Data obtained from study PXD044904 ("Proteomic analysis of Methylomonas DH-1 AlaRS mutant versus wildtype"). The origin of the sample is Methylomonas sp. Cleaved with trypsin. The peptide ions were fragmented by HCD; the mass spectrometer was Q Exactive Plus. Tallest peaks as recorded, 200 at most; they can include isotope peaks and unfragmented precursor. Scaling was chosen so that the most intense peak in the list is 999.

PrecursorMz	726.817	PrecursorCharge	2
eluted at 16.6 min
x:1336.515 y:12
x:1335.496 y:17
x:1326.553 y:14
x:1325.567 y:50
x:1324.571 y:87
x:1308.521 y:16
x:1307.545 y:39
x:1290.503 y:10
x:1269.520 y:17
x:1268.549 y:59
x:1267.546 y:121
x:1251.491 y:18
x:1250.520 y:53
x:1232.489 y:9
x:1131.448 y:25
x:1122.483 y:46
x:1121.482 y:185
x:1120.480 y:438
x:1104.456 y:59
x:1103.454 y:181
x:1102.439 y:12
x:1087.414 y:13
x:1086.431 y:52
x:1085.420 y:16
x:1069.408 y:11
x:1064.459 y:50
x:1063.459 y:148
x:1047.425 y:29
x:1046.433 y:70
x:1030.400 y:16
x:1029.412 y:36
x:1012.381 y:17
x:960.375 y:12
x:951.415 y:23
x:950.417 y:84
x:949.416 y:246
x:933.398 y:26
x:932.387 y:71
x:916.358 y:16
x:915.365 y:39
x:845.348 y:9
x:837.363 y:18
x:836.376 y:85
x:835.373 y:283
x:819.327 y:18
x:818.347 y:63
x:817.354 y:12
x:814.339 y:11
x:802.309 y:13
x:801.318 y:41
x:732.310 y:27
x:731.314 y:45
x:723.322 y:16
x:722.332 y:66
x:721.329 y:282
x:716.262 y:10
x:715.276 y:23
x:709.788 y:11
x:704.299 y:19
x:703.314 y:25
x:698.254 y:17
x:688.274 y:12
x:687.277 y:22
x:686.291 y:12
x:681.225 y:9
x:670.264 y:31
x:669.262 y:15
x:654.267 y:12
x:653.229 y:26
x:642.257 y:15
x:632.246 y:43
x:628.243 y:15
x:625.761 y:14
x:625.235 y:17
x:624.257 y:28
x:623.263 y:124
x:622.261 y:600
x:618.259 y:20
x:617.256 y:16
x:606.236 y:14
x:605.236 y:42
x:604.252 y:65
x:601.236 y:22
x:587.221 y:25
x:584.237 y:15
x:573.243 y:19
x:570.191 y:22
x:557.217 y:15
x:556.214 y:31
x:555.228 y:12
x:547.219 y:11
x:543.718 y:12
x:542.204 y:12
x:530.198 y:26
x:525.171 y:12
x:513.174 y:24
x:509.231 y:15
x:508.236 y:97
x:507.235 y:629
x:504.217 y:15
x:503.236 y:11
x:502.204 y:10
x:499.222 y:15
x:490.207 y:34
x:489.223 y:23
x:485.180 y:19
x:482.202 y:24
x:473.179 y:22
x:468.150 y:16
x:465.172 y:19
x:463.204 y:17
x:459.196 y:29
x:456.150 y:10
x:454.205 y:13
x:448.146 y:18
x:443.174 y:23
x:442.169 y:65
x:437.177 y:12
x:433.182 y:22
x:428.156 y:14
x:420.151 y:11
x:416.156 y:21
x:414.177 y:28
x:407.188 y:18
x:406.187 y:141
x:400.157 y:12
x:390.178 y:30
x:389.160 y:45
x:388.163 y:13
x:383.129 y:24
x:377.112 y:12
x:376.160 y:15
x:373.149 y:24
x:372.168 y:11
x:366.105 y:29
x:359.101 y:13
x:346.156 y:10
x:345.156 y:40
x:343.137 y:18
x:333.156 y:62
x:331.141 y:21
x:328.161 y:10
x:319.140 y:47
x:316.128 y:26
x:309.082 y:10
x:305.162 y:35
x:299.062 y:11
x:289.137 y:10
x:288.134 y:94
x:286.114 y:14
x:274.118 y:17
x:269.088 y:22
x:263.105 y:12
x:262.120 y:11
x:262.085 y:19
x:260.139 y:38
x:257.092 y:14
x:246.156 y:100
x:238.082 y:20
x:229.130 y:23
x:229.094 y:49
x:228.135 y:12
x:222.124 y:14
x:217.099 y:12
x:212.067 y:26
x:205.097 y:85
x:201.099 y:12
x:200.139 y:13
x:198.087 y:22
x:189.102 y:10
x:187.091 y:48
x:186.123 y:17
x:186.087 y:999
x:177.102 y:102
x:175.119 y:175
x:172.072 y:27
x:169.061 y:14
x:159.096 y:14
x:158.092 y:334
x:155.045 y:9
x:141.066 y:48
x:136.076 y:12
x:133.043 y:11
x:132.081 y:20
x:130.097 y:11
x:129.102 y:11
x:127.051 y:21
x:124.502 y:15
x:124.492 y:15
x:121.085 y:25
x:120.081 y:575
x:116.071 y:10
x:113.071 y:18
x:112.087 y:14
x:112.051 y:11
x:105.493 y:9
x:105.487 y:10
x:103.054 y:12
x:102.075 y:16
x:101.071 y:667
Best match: [+57.0215]-AGFGNNNVDTC[+57.0215]AR
Probability: 0.85
Modified residues: carbamidomethylation on the N-terminus and carbamidomethylation on C11; Intensity explained: 78%; Cleavages seen: 12 of 12; Neutral mass: 1451.619 Da; Order not fixed by the main ion series: none
Assigned peaks:
| m/z | ion |
|---|---|
| 101.071 | a1 |
| 102.075 | a1+i |
| 112.087 | imm(R-17) |
| 120.081 | imm(F) |
| 121.085 | imm(F)+i |
| 133.043 | imm(C(cam)) |
| 158.092 | a2 |
| 159.096 | a2+i |
| 172.072 | int GN |
| 175.119 | y1 |
| 177.102 | int GF-28 |
| 186.087 | b2 |
| 187.091 | b2+i |
| 201.099 | int NN-28 |
| 205.097 | int GF |
| 229.094 | int NN |
| 229.130 | y2-17 |
| 246.156 | y2 |
| 262.085 | int TC[+57.0215] |
| 262.120 | int GFG |
| 286.114 | int GNN |
| 305.162 | a3 |
| 319.140 | int FGN |
| 328.161 | int NNV |
| 333.156 | b3 |
| 343.137 | int NNN |
| 359.101 | int DTC[+57.0215]-18 |
| 372.168 | b4-18 |
| 376.160 | int GFGN |
| 377.112 | int DTC[+57.0215] |
| 389.160 | y3-17 |
| 390.178 | b4 |
| 400.157 | int GNNN |
| 406.187 | y3 |
| 407.188 | y3+i |
| 433.182 | int FGNN |
| 448.146 | int DTC[+57.0215]A |
| 489.223 | y4-18 |
| 490.207 | y4-17 |
| 504.217 | b5 |
| 507.235 | y4 |
| 508.236 | y4+i |
| 601.236 | b6-17 |
| 604.252 | y5-18 |
| 605.236 | y5-17 |
| 606.236 | y5-17+i |
| 618.259 | b6 |
| 622.261 | y5 |
| 623.263 | y5+i |
| 625.761 | y11-17(2+) |
| 703.314 | y6-18 |
| 704.299 | y6-17 |
| 715.276 | b7-17 |
| 721.329 | y6 |
| 722.332 | y6+i |
| 818.347 | y7-17 |
| 835.373 | y7 |
| 836.376 | y7+i |
| 932.387 | y8-17 |
| 933.398 | y8-17+i |
| 949.416 | y8 |
| 950.417 | y8+i |
| 951.415 | y8+2i |
| 1046.433 | y9-17 |
| 1063.459 | y9 |
| 1064.459 | y9+i |
| 1103.454 | y10-17 |
| 1104.456 | y10-17+i |
| 1120.480 | y10 |
| 1121.482 | y10+i |
| 1122.483 | y10+2i |
| 1250.520 | y11-17 |
| 1267.546 | y11 |
| 1268.549 | y11+i |
| 1307.545 | y12-17 |
| 1324.571 | y12 |
| 1325.567 | y12+i |